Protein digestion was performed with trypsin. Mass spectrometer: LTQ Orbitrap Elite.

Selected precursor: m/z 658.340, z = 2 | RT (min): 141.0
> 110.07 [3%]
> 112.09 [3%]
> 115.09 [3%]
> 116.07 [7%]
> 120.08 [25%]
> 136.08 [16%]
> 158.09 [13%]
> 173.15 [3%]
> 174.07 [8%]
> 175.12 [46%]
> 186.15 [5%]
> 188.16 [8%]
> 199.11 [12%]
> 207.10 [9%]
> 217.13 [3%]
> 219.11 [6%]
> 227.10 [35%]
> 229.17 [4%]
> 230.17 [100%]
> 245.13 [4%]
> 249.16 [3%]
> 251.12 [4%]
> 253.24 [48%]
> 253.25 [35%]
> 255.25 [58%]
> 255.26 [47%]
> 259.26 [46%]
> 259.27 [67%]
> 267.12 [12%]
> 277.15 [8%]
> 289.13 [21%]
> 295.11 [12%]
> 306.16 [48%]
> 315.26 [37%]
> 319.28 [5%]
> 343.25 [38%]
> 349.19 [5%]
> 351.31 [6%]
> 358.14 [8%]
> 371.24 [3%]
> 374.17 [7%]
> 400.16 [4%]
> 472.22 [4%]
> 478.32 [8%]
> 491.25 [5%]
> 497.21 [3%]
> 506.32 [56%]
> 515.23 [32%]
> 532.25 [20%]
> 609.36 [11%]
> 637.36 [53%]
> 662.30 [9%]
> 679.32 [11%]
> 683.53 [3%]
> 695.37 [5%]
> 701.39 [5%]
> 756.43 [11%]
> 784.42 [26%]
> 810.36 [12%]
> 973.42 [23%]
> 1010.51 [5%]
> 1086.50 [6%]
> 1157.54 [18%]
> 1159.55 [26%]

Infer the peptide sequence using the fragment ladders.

The precursor m/z of 658.340 at charge 2+ translates to a neutral mass of 1314.665 Da.

y ions read from the C-terminal end; the starting point is water plus a proton (19.018):
y1 175.12: +156.10 = R
y2 306.16: +131.04 = M
y4 532.25: +226.09 = a gap that fits E + P (order open)
y5 679.32: +147.07 = F
y6 810.36: +131.04 = M
y7 973.42: +163.06 = Y
Final y -> MH+: 342.25 = L/I with the terminal +229.16

b ions read from the N-terminal end; the starting point is a proton (1.007):
b1 343.25: +342.24 = L/I with the terminal +229.16
b2 506.32: +163.07 = Y
b3 637.36: +131.04 = M
b4 784.42: +147.06 = F
b6 1010.51: +226.09 = a gap that fits E + P (order open)
From: last b ion; to: whole peptide (MH+ - H2O); difference: 287.15 = a gap that fits M + R (order open)

Together the steps give [+229.1629]-LYMF{226.09}MR, with each open stretch written as its mass. I and L are not distinguished.

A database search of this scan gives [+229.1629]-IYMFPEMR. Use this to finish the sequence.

PE accounts for the 226.09 gap (calc. 226.095).
Its calculated mass is 1314.667 Da, and the precursor gives 1314.665.

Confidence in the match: 99%
Explained peaks: y1 (175.12), y2 (306.16), y4 (532.25), y5 (679.32), y6 (810.36), y7 (973.42), b1 (343.25), b2 (506.32), b3 (637.36), b4 (784.42), b6 (1010.51), y1-NH3 (158.09), y2-NH3 (289.13), y4-NH3 (515.23), y5-NH3 (662.30), a1 (315.26), a2 (478.32), a3 (609.36), a4 (756.43), internal-PE-CO (199.11), internal-FP-CO (217.13), internal-PE (227.10), internal-FP (245.13), internal-YM-CO (267.12), internal-YM (295.11), internal-PEM (358.14), internal-FPE (374.17), R-NH3 immonium (112.09), F immonium (120.08), Y immonium (136.08), intact tag (230.17)